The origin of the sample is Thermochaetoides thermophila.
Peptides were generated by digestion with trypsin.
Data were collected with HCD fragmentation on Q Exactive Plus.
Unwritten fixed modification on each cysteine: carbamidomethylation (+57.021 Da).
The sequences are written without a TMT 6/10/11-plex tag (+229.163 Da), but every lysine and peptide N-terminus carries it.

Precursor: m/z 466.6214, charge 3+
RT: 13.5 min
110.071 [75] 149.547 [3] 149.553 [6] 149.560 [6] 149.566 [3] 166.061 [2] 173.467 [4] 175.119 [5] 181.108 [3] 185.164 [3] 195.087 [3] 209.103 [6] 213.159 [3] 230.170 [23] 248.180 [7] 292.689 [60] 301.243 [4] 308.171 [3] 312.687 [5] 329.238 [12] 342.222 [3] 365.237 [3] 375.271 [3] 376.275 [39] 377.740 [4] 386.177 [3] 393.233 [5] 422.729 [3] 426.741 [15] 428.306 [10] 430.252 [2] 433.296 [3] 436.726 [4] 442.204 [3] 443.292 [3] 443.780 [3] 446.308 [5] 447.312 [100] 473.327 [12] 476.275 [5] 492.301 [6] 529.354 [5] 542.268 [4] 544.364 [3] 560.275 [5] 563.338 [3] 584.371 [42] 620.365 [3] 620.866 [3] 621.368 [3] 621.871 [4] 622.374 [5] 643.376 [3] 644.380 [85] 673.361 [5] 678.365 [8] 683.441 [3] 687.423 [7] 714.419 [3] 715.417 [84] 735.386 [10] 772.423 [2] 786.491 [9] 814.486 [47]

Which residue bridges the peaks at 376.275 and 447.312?
They sit 71.037 apart, and that matches alanine (A) (residue mass 71.037).

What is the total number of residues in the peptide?
9 residues.

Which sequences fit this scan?
VVTDAVHAK [0.99]

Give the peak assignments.
ion	m/z
imm(H)	110.071
int HA-CO	181.108
int HA	209.103
intact tag	230.170
y3^2	292.689
a1	301.243
int AVH	308.171
b1	329.238
y4^2	342.222
y1	376.275
y5^2	377.740
y6-NH3^2	426.741
b2	428.306
y2	447.312
b7^2	476.275
b3	529.354
y3	584.371
b4	644.380
y4	683.441
a5	687.423
b5	715.417
a6	786.491
b6	814.486

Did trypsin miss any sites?
Zero missed sites.

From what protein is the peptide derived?
NADH:flavin oxidoreductase/NADH oxidase N-terminal domain-containing protein (CTHT_0036370, G0S7C6, Chaetomium thermophilum), residues 91 to 99.

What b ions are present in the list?
b1, b2, b3, b4, b5, b6 and b7.